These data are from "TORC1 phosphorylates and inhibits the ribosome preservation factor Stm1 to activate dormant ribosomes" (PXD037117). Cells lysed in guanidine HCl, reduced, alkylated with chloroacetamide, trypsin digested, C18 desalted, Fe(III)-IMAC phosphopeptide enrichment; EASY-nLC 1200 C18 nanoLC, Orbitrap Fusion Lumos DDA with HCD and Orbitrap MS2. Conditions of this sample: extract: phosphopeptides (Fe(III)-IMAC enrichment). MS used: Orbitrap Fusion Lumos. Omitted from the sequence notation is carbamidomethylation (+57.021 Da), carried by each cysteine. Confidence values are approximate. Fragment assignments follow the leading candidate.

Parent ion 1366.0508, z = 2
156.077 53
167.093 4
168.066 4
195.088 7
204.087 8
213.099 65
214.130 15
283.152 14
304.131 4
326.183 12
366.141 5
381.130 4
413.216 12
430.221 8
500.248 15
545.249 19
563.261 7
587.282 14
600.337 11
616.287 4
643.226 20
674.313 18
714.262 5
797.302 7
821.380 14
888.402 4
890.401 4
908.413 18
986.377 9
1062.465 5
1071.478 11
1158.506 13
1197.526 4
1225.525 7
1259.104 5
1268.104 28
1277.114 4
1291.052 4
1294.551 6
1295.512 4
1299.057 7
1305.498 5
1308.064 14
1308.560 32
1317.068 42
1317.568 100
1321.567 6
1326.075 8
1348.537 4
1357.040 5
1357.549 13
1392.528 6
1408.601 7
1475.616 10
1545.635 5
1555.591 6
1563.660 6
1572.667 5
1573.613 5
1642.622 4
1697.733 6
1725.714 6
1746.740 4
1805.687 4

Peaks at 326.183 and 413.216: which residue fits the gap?
The gap comes to 87.033. The residue that fits is serine (S), residue mass 87.032.

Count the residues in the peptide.
Number of residues: 25.

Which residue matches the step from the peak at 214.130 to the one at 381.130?
Taking the difference yields 167.000, in agreement with serine (S) with phosphorylation, residue mass 166.998.

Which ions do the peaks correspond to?
y1 +H = 156.077 | y2 +G = 213.099 | y3 +I = 326.183 | y4 +S = 413.216 | y5 +S = 500.248 | y6 +S = 587.282 | y7 +S = 674.313 | y8 +F = 821.380 | y9 +S = 908.413 | y10 +Y = 1071.478 | y11 +S = 1158.506 | y12 +Y = 1321.567 | y13 +S = 1408.601 | b2 +RG = 214.130 | b3 +S[Phospho] = 381.130 | b5 +FD = 643.226 | b6 +A = 714.262 | b9 +TGN = 986.377 | b14 = 1573.613 | y2-H2O = 195.088 | y9-H2O = 890.401 | b3-H3PO4 = 283.152 | b4-H3PO4 = 430.221 | b5-H3PO4 = 545.249 | b6-H3PO4 = 616.287 | b7-H2O = 797.302 | b9-H3PO4 = 888.402 | b11-H3PO4 = 1062.465 | b12-H3PO4 = 1225.525 | b12-H2O = 1305.498 | b13-H2O = 1392.528 | b14-H3PO4 = 1475.616 | b14-H2O = 1555.591 | b15-H2O = 1642.622 | b16-H3PO4 = 1725.714 | b16-H2O = 1805.687 | parent-H3PO4++ = 1317.068 | parent-H2O++ = 1357.040 | parent-NH3++ = 1357.549 | parent-H3PO4++ M+1 = 1317.568

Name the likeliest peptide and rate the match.
* RGS[Phospho]FDATGNSSYSYSYSFSSSSIGH | 0.99

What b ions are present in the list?
b2, b3, b5, b6, b9 and b14.

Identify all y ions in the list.
y1, y2, y3, y4, y5, y6, y7, y8, y9, y10, y11, y12 and y13.

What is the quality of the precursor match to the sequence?
That is an error of 0.0 ppm, since the calculated m/z is 1366.0508.